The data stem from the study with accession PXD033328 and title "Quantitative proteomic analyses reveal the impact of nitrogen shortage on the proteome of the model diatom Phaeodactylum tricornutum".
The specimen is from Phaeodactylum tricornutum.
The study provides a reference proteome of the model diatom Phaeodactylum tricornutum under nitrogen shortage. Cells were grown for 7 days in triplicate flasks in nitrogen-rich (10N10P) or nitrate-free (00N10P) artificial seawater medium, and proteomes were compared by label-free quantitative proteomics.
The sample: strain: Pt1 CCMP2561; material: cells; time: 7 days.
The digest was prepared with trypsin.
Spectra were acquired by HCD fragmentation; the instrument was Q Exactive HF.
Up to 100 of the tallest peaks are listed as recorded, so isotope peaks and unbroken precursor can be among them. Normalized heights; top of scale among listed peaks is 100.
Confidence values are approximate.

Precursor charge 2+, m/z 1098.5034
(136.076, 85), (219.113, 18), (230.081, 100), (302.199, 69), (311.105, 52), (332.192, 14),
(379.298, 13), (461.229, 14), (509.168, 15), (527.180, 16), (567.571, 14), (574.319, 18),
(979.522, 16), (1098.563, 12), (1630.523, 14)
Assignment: YM(+15.99)SELDAIYDLYELENAK
How sure: highly likely, 90%
Alternatives: nothing close
Formula: C98H146N20O35S
Calculated mass: 2194.9980 Da
Explained intensity: 42%
Bonds covered: 4 of 17
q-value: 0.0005
Protein match: Carbonic anhydrase (CA, Q945G8)
Protein positions: 262-279
Order taken from the database: Y1-M2, S3-E4, L5-E13, L14-E15, N16-K18
Identified fragments: Y immonium at 136.076, b2+ at 311.105, y3+ at 332.192, b4-H2O+ at 509.168, b4+ at 527.180, y5+ at 574.319